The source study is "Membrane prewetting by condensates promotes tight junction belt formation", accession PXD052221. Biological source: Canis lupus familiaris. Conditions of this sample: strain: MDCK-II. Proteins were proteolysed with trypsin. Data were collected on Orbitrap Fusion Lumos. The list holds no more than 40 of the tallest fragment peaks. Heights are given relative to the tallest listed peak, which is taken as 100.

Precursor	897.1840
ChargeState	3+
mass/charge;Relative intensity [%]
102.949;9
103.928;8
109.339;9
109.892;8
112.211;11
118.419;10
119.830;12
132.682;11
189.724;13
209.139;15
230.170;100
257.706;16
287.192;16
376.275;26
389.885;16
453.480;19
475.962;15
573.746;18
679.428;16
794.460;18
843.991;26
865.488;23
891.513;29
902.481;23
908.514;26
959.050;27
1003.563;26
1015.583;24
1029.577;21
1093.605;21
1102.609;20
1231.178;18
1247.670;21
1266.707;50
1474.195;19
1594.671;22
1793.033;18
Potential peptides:
#1 [TMT6plex]-GLTGQSELSQK[TMT6plex]VEELQQK[TMT6plex], 0.99
Monoisotopic mass: 2688.5266 Da | Matched intensity: 46% | Bonds covered: 9 of 17 | Protein: Cingulin (CGN, A7YH32) | Location: 354-371 | Taxon: Canis lupus | Residues whose order the peaks leave open: L2-S6, L8-K11, E14-L15
Peaks accounted for:
whole tag 230.170
b1 287.192
y1 376.275
b11(2+) 794.460
b12(2+) 843.991
precursor-NH3(3+) 891.513
b7 902.481
b13(2+) 908.514
y12(2+) 959.050
y6 1003.563
b15(2+) 1029.577
b16(2+) 1093.605